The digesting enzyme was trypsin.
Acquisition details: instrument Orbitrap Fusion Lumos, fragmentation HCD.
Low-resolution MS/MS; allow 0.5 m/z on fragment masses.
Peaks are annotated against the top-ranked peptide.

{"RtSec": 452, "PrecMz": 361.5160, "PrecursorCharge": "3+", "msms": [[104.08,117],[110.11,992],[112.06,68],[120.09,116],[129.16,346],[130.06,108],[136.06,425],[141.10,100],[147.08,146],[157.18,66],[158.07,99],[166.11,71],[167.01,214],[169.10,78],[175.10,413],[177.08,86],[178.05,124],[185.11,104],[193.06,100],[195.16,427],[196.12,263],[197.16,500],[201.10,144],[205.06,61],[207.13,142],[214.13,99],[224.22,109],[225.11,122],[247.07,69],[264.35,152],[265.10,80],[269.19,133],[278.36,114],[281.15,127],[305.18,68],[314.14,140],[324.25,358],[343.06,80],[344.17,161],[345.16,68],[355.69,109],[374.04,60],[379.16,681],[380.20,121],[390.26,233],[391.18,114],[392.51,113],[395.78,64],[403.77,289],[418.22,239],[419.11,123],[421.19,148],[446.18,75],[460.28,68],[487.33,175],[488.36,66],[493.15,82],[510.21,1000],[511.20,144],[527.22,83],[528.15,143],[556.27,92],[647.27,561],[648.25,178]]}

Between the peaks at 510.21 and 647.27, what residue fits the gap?
A residue mass of 137.06, that of histidine (H), matches the observed gap of 137.06.

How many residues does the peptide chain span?
It has 9 residues.

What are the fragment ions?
{"175.10": "y1 +R", "379.16": "y3 +GF", "510.21": "y4 +M", "647.27": "y5 +H", "324.25": "y5^2", "421.19": "y7^2 +GH", "157.18": "y1-H2O", "158.07": "y1-NH3", "305.18": "y2-NH3", "225.11": "b2-NH3", "214.13": "a2", "281.15": "b3-H2O or y7^3", "355.69": "p-H2O^3", "104.08": "imm. M", "110.11": "imm. H", "120.09": "imm. F", "380.20": "y3 13C", "511.20": "y4 13C", "648.25": "y5 13C"}

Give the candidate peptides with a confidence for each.
QLGHHMGFR, almost certain

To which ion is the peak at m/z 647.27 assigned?
The annotation at m/z 647.27 is y5, which stands for the last 5 residues (HMGFR), charge 1+.